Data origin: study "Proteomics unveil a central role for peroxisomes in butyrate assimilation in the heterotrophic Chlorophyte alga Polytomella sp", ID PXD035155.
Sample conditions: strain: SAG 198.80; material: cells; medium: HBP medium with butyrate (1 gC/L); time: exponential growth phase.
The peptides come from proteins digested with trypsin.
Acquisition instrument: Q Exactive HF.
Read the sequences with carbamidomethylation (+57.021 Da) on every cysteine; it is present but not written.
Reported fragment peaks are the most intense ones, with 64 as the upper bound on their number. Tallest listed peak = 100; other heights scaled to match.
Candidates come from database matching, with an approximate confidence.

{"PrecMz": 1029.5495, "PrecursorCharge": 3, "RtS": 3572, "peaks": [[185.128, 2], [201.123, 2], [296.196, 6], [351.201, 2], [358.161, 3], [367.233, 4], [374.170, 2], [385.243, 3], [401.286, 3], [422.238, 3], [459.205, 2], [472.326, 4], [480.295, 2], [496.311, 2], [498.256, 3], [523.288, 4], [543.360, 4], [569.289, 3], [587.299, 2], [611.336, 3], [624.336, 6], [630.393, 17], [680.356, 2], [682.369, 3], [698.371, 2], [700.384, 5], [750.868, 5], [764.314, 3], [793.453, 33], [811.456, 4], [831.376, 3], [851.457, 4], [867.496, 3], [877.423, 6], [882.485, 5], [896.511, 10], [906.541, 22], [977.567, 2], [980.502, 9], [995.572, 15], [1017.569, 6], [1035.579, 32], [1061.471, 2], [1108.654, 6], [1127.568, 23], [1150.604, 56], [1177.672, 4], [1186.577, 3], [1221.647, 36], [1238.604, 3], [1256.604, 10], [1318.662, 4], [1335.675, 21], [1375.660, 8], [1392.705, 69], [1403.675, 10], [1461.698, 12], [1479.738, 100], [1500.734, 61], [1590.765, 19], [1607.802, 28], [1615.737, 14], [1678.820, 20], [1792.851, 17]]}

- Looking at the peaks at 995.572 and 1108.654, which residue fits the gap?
  gap=113.082; residue=leucine or isoleucine (L/I); residue mass=113.084

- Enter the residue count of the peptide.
  A total of 30 residues.

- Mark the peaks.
  401.286 y3, 472.326 y4, 543.360 y5, 630.393 y6, 793.453 y7, 906.541 y8, 1035.579 y9, 1150.604 y10, 1221.647 y11, 1335.675 y12, 1392.705 y13, 1479.738 y14, 1607.802 y15, 1678.820 y16, 1792.851 y17, 185.128 b2, 385.243 b4, 700.384 b7, 896.511 b9, 995.572 b10, 1108.654 b11, 1017.569 y9-H2O, 1318.662 y12-NH3, 1375.660 y13-NH3, 1590.765 y15-NH3, 367.233 b4-H2O, 682.369 b7-H2O, 977.567 b10-H2O, 1177.672 b12-H2O, 201.123 int(LS), 296.196 int(PVV), 358.161 int(DEL), 496.311 int(PVVIS)

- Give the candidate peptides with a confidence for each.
  IALSLDSPVVISVNAQSGNADELYSAALLR
Confidence: near certain

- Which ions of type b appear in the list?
  b2, b4, b7, b9, b10 and b11.

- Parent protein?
  Phosphate acetyltransferase (PPAR00522_LOCUS16379, A0A7S0VCB8, Polytomella parva), residues 142 to 171.

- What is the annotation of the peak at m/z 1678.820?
  m/z 1678.820 is due to y16, that is, the last 16 residues (AQSGNADELYSAALLR), charge 1+.

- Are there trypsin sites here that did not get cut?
  There are none.